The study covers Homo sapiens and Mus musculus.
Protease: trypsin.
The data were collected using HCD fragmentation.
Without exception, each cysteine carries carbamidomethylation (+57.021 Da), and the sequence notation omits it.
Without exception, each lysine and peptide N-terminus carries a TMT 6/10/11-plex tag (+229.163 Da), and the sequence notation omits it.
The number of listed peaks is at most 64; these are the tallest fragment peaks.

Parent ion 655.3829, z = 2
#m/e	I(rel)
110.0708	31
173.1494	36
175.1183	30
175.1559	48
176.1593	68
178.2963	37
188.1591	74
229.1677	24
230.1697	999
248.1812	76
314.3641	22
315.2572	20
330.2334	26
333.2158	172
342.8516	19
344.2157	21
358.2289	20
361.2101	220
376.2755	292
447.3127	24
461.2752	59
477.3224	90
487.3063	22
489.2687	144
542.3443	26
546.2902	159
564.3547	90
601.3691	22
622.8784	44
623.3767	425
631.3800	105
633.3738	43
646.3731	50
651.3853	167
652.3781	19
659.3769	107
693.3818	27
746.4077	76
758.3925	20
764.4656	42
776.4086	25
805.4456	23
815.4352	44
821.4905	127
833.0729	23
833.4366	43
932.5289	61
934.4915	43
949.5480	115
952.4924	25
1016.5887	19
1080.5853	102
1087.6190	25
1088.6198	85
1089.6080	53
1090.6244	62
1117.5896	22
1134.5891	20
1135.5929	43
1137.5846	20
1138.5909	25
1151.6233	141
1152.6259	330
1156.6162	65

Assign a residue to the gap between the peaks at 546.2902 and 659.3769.
Observed difference: 113.0867. Matching residue: leucine or isoleucine (L/I). Residue mass: 113.0841.

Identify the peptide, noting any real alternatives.
MQGLSSTK
Probability correct: 0.99

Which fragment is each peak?
230.1697: whole tag, 333.2158: a1, 361.2101: b1, 376.2755: y1, 461.2752: a2, 477.3224: y2, 489.2687: b2, 546.2902: b3, 564.3547: y3, 631.3800: a4, 633.3738: y4-H2O, 646.3731: p-H2O²⁺, 651.3853: y4, 659.3769: b4, 746.4077: b5, 764.4656: y5, 805.4456: a6, 815.4352: b6-H2O, 821.4905: y6, 833.4366: b6, 932.5289: y7-NH3, 934.4915: b7, 949.5480: y7

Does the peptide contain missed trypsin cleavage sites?
None were missed.

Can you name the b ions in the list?
b1, b2, b3, b4, b5, b6 and b7.

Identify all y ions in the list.
y1, y2, y3, y4, y5, y6 and y7.

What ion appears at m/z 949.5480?
Ion: y7. m/z: 949.5480. Corresponds to the last 7 residues (QGLSSTK), charge 1+.